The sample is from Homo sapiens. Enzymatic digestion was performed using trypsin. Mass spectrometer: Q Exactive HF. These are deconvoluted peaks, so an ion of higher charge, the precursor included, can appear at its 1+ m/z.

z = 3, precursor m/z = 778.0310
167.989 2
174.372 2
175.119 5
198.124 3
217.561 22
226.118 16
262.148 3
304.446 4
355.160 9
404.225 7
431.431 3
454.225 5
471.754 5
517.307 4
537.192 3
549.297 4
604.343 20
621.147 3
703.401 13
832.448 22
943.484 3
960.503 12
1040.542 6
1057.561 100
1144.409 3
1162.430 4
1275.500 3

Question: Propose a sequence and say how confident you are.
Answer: EEKEEEDDSALPQEVSIAASR [0.99]

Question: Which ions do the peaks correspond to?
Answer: 175.119 (y1) | 262.148 (y2) | 404.225 (y4) | 517.307 (y5) | 604.343 (y6) | 703.401 (y7) | 832.448 (y8) | 960.503 (y9) | 1057.561 (y10) | 1162.430 (b10) | 1275.500 (b11) | 943.484 (y9-NH3) | 471.754 (y9-H2O 2+) | 1040.542 (y10-NH3) | 537.192 (b9-H2O 2+) | 1144.409 (b10-H2O) | 198.124 (internal PQ-CO) | 226.118 (internal PQ) | 355.160 (internal PQE) | 454.225 (internal PQEV)

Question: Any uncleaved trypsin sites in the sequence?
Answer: 1 left uncut: after K3.